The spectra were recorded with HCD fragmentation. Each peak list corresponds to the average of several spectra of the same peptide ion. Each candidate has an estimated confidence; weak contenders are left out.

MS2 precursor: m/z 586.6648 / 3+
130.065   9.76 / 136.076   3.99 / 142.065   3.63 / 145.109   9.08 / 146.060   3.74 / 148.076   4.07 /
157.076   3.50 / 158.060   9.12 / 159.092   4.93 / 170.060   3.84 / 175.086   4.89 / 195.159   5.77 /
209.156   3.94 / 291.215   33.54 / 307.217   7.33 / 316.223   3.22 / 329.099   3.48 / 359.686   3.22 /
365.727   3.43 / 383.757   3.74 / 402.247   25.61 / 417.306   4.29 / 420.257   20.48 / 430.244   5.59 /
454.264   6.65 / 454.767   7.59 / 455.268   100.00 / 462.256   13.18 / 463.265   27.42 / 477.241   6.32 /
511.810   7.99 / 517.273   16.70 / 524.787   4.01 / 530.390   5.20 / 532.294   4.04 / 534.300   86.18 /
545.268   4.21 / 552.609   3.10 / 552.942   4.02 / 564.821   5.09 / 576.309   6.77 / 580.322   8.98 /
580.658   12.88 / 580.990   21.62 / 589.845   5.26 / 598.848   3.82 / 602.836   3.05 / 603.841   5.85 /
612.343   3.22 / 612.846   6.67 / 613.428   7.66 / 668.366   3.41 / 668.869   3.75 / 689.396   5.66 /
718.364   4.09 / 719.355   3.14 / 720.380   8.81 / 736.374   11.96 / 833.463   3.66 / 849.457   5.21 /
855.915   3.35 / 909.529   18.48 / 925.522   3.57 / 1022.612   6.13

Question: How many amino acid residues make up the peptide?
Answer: Number of residues: 10.

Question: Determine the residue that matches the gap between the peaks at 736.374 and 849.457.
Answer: The gap equals 113.083 and corresponds to leucine or isoleucine (L/I), which has a residue mass of 113.084.

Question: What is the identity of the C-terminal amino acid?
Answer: That is lysine (K).

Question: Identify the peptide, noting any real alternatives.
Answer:
1) [iTRAQ4plex]-K[iTRAQ4plex]ITYDLW[Oxidation]NEK[iTRAQ4plex] | 0.99

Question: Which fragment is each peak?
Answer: {"136.076": "imm(Y)", "145.109": "whole tag", "159.092": "imm(W)", "209.156": "b1^2", "291.215": "y1", "307.217": "b3-18^2", "316.223": "b3^2", "359.686": "y4-18^2", "402.247": "y2-18", "417.306": "b1", "420.257": "y2", "455.268": "b5^2", "511.810": "b6^2", "517.273": "y3-17", "530.390": "b2", "534.300": "y3", "580.658": "prec-18^3", "580.990": "prec-17^3", "603.841": "b7-18^2", "612.846": "b7^2", "613.428": "b3-18", "718.364": "y4-18", "736.374": "y4", "849.457": "y5", "909.529": "b5", "1022.612": "b6"}

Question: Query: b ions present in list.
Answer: b1, b2, b3, b5, b6 and b7.

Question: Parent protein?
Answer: Endoplasmic reticulum-resident calcium binding protein (ERC, Q8IIR7), residues 263 to 272.

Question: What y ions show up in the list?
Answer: y1, y2, y3, y4 and y5.